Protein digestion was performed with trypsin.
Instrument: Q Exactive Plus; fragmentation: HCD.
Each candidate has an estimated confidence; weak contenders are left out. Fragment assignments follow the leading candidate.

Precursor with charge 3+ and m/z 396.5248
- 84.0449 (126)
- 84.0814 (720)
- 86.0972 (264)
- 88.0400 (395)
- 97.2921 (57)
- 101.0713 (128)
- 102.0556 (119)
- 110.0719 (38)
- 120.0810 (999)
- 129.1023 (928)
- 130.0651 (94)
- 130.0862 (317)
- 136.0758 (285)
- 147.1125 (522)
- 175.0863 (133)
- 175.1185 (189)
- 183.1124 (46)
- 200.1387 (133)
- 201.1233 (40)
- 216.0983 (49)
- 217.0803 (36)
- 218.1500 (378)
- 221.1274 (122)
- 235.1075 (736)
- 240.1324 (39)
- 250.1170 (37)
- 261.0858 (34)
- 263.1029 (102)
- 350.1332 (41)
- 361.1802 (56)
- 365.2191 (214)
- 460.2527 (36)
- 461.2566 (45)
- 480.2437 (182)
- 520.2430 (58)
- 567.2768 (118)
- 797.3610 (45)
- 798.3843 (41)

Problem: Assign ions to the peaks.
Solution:
147.1125  y1+
218.1500  y2+
365.2191  y3+
183.1124  y3++
480.2437  y4+
567.2768  y5+
797.3610  y7+
263.1029  b2+
520.2430  b4+
129.1023  y1-H2O+
130.0862  y1-NH3+
200.1387  y2-H2O+
201.1233  y2-NH3+
88.0400  a1+
235.1075  a2+
350.1332  internal-SDF
84.0449  imm E-H2O
84.0814  imm K-NH3
102.0556  imm E
120.0810  imm F

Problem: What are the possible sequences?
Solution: DFKETSDFAK (almost certain, 99%)